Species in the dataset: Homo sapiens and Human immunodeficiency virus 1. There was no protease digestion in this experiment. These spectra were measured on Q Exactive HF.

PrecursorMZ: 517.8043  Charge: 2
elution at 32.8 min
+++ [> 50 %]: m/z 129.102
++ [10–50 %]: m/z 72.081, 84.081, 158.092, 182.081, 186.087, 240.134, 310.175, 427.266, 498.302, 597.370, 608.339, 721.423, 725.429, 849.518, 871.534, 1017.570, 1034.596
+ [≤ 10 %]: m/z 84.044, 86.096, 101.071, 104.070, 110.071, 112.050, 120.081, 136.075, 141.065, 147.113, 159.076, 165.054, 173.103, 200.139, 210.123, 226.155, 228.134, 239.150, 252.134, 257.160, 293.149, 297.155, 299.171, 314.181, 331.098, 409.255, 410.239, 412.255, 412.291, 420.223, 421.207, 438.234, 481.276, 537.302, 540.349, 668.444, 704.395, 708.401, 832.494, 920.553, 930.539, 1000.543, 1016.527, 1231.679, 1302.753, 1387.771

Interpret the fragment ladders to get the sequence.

The precursor, m/z 517.8043 with charge state 2+, has neutral mass 1033.594 Da.

The y ladder begins at 19.018 (water plus a proton) and is read from the C-terminus:
y1 182.081: +163.063 = Y
y2 310.175: +128.094 = K
y3 438.234: +128.059 = Q
y4 537.302: +99.068 = V
y5 608.339: +71.037 = A
y6 721.423: +113.084 = L/I
y7 849.518: +128.095 = K
y8 920.553: +71.035 = A
Subtracting the last y ion from MH+: 114.05 = N

The b series goes from the N-terminus, and its starting value is a proton (1.007):
b2 186.087: +185.080 = perhaps A + N, or G + Q (order unknown)
b3 314.181: +128.094 = K
b4 427.266: +113.085 = L/I
b5 498.302: +71.036 = A
b6 597.370: +99.068 = V
b7 725.429: +128.059 = Q
From the final b ion to the full peptide (MH+, water subtracted): 291.16 = perhaps K + Y (order unknown)

The matching peptide is NAKLAVQKY; 1033.592 Da is its calculated mass. The masses do not tell L from I, so that choice is not read from the ladders.

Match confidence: 99%
Peaks accounted for:
- imm. V, 72.08
- imm. Q-NH3, 84.04
- imm. K-NH3, 84.08
- imm. L/I, 86.10
- imm. Q, 101.07
- imm. Y, 136.08
- a2, 158.09
- y1, 182.08
- b2, 186.09
- y2-NH3, 293.15
- b3-NH3, 297.16
- internal AVQ, 299.17
- y2, 310.18
- b3, 314.18
- b4-H2O, 409.26
- b4-NH3, 410.24
- internal LAVQ, 412.26
- internal KLAV, 412.29
- y3-H2O, 420.22
- y3-NH3, 421.21
- b4, 427.27
- y3, 438.23
- b5-NH3, 481.28
- b5, 498.30
- y4, 537.30
- b6, 597.37
- y5, 608.34
- y6-NH3, 704.40
- b7-NH3, 708.40
- y6, 721.42
- b7, 725.43
- y7-NH3, 832.49
- y7, 849.52
- y8, 920.55
- parent, 1034.60